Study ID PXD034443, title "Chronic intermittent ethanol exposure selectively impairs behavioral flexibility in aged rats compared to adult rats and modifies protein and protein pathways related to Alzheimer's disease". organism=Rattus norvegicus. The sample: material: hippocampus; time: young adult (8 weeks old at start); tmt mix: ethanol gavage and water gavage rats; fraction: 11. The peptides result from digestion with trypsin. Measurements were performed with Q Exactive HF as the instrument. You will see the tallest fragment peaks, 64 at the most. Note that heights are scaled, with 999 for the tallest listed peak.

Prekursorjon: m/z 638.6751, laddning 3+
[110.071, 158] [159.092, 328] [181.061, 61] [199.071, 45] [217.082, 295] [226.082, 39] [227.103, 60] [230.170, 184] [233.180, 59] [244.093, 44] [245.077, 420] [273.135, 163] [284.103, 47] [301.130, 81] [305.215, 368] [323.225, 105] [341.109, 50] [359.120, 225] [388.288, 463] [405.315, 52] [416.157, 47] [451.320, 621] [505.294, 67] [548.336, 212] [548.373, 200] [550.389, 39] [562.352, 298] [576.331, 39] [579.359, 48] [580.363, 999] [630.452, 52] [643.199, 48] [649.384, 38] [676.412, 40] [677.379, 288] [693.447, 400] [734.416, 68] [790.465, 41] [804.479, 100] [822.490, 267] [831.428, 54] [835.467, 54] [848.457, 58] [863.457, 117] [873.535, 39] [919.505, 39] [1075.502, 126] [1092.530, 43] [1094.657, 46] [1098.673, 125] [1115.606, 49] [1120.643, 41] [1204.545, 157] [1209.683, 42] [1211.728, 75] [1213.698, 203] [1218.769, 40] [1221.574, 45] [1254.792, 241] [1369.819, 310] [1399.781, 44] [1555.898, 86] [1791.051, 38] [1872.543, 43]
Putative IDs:
1. DENWDK[TMTpro]EIEK[TMTpro] (confidence 0.99)
Modifications: a TMTpro tag on K6 and a TMTpro tag on K10
Formula: C72[13C]14H134N16[15N]4O28
Calculated mass: 1913.0028 Da
Explained intensity: 72%
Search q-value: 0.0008
Source protein: Synapse-associated protein 1 (Syap1, A6K2N4)
Organism: Rattus norvegicus
Matched peaks: 159.092 (immonium W); 217.082 (a(2)); 226.082 (int EN-H2O); 244.093 (int EN); 245.077 (b(2)); 273.135 (int NW-CO); 301.130 (int NW); 305.215 (whole tag); 341.109 (b(3)-H2O); 359.120 (b(3)); 416.157 (int NWD); 451.320 (y(1)); 548.336 (int DK[TMTpro]); 562.352 (y(2)-H2O); 580.363 (y(2)); 643.199 (b(5)-NH3); 677.379 (int DK[TMTpro]E); 693.447 (y(3)); 734.416 (int WDK[TMTpro]); 790.465 (int DK[TMTpro]EI); 804.479 (y(4)-H2O); 822.490 (y(4)); 835.467 (y(8)²⁺); 848.457 (int NWDK[TMTpro]); 863.457 (int WDK[TMTpro]E); 1075.502 (b(6)-NH3); 1092.530 (b(6)); 1204.545 (b(7)-NH3); 1221.574 (b(7)); 1254.792 (y(5)); 1369.819 (y(6)); 1555.898 (y(7))